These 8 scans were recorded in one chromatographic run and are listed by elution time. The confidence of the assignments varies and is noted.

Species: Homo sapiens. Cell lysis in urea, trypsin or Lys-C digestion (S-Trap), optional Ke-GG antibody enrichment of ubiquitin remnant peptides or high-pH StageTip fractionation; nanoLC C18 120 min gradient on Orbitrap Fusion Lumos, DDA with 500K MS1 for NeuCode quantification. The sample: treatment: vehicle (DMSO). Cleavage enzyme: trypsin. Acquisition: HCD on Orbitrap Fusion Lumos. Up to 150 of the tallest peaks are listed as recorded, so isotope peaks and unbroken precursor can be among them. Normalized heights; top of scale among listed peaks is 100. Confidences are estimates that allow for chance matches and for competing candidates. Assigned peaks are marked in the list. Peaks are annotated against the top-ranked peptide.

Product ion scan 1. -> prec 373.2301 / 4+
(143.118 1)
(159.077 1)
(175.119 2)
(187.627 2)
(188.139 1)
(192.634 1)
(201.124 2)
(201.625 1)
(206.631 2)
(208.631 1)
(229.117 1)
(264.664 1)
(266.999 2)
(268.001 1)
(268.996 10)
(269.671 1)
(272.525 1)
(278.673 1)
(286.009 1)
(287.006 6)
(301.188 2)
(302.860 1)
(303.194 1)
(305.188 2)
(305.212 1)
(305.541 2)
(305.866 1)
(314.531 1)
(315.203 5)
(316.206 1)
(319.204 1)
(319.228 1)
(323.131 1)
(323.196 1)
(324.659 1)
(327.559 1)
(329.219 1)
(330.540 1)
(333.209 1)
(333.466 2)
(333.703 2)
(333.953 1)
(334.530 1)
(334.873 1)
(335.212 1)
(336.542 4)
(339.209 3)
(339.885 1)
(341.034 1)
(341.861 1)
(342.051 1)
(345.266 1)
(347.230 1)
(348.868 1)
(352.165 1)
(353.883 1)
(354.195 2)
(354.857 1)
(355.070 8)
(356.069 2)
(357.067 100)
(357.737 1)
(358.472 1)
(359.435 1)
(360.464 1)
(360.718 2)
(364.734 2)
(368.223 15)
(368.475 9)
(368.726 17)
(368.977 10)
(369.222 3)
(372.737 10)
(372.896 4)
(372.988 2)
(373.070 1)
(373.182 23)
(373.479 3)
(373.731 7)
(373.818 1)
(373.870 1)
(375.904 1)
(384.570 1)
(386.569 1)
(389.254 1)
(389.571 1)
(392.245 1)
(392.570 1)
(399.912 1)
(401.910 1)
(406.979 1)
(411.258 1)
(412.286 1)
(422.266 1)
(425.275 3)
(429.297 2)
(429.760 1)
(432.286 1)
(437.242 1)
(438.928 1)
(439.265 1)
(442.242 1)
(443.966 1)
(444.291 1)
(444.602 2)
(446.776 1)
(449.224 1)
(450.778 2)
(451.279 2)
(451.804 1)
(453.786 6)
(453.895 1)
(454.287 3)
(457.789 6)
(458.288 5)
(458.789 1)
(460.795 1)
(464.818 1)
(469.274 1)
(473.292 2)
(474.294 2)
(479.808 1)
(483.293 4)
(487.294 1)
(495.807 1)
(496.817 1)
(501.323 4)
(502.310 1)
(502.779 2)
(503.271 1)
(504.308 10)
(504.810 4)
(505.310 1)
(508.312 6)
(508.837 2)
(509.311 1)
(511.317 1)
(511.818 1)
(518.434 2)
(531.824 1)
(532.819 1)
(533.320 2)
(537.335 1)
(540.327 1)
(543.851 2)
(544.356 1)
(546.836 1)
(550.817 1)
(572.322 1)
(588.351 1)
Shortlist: none found

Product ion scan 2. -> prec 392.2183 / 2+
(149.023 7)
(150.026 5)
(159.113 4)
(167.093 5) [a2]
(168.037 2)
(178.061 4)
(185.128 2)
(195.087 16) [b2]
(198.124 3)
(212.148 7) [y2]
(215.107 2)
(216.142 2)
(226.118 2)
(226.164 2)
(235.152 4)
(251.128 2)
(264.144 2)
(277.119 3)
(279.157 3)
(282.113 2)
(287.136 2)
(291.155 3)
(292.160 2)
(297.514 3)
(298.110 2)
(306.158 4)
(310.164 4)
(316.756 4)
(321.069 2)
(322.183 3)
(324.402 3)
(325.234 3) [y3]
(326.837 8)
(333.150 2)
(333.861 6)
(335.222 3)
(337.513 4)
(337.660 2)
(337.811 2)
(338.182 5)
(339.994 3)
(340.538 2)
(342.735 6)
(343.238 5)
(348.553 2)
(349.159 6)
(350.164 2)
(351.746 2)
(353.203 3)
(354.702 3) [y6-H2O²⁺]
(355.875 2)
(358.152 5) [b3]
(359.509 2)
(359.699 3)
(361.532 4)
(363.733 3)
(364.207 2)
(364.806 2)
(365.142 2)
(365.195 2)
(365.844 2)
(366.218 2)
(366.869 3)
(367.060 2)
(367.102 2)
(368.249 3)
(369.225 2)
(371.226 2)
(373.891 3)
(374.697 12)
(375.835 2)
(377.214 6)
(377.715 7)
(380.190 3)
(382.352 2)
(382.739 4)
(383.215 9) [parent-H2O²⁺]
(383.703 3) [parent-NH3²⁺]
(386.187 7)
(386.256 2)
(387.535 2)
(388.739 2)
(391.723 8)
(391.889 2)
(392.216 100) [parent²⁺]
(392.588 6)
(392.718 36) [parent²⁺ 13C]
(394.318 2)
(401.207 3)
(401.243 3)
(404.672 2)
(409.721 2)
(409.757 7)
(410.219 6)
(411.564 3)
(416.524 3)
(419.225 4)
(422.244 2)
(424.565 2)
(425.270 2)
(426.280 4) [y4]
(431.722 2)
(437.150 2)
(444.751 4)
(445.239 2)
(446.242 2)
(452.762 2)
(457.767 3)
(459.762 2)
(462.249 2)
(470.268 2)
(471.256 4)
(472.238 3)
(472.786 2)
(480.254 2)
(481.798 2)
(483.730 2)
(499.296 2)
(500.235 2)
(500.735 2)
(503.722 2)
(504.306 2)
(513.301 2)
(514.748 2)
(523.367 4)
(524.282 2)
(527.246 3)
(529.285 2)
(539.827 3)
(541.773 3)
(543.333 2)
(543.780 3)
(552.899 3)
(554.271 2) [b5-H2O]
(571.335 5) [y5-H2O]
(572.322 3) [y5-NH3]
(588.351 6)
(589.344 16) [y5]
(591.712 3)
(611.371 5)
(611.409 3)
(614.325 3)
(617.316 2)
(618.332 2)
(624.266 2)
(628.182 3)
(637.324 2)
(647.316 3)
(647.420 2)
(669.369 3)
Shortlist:
1. GHYTIGK[+8.0142] (85%)
Modifications: a heavy SILAC label on K7 | Mass error: +6.9 ppm | Bonds covered: 4 of 6 | Residues whose order the peaks leave open: G1-H2, G6-K7

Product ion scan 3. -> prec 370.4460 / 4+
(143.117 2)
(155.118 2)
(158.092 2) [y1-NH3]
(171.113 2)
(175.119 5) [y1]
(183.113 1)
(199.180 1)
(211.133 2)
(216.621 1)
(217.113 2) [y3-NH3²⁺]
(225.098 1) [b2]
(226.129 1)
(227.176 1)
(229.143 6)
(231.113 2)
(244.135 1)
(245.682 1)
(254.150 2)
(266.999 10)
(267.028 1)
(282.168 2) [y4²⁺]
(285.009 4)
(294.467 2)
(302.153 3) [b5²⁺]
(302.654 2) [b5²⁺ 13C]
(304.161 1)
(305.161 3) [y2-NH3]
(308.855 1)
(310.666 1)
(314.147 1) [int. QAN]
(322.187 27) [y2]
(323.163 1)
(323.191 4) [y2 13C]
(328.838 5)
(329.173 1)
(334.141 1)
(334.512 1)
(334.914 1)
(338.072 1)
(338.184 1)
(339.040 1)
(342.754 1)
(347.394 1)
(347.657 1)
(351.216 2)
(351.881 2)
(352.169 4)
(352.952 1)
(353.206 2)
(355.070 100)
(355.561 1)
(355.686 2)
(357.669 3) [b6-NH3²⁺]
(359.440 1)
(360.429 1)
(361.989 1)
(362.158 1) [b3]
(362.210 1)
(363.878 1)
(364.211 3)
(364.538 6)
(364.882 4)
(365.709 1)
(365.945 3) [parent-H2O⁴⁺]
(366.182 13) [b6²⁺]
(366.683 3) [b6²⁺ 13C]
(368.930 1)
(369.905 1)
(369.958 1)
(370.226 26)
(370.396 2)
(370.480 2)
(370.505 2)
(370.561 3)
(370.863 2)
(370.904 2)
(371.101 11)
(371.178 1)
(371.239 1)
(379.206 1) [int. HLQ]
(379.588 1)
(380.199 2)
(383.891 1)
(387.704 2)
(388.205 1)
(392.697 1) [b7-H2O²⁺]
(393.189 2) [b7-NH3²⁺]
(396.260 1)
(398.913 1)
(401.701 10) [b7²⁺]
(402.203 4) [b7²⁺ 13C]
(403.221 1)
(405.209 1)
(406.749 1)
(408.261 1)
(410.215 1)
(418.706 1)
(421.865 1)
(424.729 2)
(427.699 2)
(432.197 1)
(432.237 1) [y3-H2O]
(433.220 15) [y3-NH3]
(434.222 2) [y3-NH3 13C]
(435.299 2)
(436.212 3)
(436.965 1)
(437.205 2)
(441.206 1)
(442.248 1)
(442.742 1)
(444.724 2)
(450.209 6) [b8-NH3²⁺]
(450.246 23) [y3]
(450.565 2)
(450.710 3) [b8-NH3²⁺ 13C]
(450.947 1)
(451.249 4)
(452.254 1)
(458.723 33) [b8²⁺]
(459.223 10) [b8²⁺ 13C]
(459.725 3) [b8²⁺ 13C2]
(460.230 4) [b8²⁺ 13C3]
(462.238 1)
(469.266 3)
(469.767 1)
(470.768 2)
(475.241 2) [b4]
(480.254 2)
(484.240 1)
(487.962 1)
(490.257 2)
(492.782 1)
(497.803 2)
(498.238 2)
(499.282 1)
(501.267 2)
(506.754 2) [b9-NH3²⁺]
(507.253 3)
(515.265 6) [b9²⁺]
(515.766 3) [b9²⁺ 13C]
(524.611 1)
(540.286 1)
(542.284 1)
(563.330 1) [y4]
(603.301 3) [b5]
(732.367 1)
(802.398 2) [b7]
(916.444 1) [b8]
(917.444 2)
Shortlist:
1. SHHLQQANIQFR (99%)
Modifications: none | Mass error: +0.7 ppm | Bonds covered: 10 of 11 | Residues whose order the peaks leave open: S1-H2

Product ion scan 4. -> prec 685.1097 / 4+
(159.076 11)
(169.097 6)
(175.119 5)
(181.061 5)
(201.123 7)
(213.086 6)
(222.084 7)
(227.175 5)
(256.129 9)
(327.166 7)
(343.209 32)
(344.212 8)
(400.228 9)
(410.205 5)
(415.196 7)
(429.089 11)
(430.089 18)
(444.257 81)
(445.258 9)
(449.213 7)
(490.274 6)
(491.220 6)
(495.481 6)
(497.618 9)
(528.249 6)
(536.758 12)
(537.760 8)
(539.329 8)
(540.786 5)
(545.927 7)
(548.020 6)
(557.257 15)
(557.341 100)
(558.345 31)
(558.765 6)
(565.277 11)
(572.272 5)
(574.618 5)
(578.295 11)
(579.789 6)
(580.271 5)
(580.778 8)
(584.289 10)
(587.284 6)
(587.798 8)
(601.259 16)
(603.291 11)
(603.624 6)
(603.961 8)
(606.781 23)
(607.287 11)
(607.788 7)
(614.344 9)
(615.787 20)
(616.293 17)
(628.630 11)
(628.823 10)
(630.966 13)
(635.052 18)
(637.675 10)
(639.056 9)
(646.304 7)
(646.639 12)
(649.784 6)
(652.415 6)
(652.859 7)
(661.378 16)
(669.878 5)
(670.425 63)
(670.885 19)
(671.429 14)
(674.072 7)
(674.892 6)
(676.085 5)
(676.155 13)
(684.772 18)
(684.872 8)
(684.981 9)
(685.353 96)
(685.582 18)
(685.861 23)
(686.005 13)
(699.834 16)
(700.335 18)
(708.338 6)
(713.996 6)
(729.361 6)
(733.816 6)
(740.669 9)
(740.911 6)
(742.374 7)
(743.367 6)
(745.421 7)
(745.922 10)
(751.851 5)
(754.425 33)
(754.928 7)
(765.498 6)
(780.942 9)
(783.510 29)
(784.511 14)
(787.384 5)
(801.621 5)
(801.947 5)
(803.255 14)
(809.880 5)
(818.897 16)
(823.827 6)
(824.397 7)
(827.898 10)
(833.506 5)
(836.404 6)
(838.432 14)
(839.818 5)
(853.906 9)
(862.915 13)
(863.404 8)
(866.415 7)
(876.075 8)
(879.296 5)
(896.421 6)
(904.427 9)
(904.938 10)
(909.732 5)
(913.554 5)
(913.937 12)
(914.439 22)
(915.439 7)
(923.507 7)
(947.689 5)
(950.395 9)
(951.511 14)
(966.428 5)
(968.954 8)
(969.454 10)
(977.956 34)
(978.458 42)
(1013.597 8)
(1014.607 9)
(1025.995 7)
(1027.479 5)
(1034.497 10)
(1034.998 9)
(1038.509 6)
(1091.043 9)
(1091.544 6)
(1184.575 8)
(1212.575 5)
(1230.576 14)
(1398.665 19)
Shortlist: unassigned

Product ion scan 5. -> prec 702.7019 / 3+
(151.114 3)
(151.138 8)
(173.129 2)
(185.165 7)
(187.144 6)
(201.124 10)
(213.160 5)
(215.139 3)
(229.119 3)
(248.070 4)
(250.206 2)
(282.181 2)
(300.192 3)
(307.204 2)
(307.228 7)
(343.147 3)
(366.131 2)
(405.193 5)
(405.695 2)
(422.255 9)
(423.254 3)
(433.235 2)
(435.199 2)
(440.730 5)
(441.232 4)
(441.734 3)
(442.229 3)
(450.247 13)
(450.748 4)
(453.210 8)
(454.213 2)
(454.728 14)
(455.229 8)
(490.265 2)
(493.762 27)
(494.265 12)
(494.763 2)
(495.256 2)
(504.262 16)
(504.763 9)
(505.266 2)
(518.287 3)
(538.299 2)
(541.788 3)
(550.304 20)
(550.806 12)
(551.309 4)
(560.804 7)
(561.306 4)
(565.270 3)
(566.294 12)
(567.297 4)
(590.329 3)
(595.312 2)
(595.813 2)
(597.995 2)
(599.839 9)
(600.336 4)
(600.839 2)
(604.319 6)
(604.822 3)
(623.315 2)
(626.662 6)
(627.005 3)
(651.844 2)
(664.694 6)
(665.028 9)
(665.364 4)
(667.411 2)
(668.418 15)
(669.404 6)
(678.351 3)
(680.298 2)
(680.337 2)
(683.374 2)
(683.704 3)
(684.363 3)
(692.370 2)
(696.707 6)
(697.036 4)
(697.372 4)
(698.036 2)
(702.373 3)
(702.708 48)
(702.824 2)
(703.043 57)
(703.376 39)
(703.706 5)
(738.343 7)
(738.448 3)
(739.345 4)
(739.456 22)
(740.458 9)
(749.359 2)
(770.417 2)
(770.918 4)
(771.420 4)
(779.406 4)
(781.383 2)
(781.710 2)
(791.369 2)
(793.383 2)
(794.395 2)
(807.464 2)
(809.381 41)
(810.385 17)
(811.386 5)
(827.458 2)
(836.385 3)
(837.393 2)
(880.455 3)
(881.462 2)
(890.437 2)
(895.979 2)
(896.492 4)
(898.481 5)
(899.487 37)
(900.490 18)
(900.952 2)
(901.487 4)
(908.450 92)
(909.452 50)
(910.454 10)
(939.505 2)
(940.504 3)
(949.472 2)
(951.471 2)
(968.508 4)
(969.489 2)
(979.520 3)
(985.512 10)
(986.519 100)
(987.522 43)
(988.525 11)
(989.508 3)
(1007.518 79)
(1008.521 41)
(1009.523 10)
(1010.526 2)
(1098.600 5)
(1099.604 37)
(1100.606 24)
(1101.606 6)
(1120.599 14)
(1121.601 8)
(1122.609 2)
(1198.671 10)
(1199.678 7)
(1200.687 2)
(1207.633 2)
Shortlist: unknown

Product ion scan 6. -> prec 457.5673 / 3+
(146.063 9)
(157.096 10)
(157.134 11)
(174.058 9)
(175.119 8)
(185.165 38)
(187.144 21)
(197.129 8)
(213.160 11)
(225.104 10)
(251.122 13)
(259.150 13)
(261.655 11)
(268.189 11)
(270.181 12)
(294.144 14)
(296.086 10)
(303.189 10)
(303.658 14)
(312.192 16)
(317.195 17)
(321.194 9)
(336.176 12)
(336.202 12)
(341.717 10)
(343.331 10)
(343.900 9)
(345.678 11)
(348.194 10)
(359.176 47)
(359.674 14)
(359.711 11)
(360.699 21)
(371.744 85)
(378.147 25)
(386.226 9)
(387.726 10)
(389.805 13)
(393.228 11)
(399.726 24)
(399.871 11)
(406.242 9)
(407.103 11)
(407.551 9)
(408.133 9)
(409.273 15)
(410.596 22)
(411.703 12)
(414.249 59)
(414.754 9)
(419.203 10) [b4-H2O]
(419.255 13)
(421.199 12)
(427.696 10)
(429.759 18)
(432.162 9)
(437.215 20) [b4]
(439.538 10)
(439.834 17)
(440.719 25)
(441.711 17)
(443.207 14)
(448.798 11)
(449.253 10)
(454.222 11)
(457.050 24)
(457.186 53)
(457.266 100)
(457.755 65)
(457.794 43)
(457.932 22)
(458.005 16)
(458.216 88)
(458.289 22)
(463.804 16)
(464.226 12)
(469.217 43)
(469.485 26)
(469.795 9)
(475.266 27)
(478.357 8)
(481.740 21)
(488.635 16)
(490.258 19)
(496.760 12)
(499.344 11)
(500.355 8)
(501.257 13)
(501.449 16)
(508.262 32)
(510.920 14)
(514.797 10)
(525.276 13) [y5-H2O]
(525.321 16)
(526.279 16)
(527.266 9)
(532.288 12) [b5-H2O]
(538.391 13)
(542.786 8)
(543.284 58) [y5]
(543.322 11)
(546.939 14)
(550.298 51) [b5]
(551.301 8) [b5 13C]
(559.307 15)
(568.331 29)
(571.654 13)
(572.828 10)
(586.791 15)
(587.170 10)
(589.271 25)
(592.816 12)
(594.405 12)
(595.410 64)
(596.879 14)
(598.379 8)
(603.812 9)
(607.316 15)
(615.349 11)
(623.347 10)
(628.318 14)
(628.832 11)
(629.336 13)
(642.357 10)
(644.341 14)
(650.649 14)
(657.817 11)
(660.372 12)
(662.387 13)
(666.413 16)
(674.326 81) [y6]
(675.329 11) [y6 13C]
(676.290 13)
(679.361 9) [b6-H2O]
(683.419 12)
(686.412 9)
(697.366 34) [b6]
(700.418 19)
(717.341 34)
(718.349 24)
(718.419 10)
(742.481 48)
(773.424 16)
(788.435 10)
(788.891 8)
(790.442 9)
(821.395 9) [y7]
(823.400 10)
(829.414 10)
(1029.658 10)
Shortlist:
1. EHGLIFMETSAK[+8.0142] (85%)
Modifications: a heavy SILAC label on K12 | Mass error: +0.7 ppm | Bonds covered: 4 of 11 | Residues whose order the peaks leave open: E1-L4, E8-K12

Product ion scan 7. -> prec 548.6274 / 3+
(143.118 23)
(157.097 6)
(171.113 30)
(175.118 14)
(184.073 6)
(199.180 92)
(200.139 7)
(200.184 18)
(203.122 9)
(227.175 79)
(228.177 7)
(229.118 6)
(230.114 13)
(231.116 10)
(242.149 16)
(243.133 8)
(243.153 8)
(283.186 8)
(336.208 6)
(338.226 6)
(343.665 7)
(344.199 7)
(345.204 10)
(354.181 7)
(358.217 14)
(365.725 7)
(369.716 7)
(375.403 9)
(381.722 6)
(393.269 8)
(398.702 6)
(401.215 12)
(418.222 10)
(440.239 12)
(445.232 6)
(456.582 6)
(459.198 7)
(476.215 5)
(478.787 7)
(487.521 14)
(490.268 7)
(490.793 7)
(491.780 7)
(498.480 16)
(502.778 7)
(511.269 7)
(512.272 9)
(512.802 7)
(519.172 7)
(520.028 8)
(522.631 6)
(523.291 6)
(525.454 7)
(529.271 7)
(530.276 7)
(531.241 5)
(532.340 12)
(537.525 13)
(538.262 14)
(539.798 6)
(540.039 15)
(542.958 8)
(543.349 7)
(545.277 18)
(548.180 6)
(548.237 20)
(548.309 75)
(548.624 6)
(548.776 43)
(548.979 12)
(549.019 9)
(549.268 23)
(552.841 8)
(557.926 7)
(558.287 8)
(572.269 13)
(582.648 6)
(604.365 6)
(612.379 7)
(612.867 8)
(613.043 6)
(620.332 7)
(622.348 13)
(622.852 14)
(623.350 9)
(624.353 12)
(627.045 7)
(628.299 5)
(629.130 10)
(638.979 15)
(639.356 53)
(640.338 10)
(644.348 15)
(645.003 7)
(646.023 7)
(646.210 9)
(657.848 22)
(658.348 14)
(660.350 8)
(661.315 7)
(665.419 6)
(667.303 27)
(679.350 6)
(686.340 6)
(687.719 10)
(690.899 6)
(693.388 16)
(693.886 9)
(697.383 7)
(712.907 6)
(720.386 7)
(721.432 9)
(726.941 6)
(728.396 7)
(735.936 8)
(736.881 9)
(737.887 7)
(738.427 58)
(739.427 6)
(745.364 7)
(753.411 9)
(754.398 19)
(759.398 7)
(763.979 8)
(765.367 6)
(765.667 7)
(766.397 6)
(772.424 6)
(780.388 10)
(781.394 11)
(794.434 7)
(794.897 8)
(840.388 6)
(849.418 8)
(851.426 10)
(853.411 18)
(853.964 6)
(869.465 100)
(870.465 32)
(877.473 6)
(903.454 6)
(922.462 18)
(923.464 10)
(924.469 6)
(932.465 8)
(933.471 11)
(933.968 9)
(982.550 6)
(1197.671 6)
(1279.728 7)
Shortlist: no reliable match

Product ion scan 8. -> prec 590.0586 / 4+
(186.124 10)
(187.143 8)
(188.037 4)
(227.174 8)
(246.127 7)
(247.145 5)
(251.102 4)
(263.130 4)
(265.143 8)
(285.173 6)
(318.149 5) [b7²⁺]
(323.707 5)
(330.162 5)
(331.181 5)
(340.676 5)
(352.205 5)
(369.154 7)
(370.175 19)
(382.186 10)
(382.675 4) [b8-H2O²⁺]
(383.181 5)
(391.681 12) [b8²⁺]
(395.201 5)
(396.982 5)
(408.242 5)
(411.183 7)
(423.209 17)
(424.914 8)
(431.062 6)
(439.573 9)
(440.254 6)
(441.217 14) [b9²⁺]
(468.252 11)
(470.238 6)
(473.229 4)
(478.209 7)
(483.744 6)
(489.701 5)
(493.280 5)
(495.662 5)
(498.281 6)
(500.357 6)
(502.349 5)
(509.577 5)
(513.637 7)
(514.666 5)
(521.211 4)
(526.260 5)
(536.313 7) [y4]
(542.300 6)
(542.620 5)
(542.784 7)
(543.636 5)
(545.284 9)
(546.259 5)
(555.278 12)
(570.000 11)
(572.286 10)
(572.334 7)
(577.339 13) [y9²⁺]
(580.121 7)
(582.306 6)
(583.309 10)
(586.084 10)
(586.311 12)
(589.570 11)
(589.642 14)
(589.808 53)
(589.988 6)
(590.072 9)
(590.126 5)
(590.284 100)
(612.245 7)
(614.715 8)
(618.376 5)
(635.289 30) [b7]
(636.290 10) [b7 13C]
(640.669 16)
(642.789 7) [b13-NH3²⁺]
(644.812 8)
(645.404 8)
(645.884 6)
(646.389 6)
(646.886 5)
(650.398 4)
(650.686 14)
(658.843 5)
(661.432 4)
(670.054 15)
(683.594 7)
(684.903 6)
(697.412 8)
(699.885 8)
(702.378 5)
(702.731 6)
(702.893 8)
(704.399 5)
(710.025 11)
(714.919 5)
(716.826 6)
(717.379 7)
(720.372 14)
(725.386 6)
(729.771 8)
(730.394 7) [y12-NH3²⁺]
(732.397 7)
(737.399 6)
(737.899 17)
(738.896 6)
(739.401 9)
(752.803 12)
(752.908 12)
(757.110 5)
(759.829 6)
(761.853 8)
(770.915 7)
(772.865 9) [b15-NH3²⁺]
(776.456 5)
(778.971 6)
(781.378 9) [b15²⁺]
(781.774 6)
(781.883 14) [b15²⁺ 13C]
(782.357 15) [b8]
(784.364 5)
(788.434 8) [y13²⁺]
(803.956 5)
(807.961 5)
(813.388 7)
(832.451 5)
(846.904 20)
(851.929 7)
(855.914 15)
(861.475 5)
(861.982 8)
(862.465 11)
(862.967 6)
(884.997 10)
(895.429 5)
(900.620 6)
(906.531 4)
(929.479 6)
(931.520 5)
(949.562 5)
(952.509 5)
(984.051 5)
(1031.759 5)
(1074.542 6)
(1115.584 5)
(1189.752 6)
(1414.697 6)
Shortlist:
1. TGHGGPQFVADHPFLFLIMHK[+8.0142] (50%)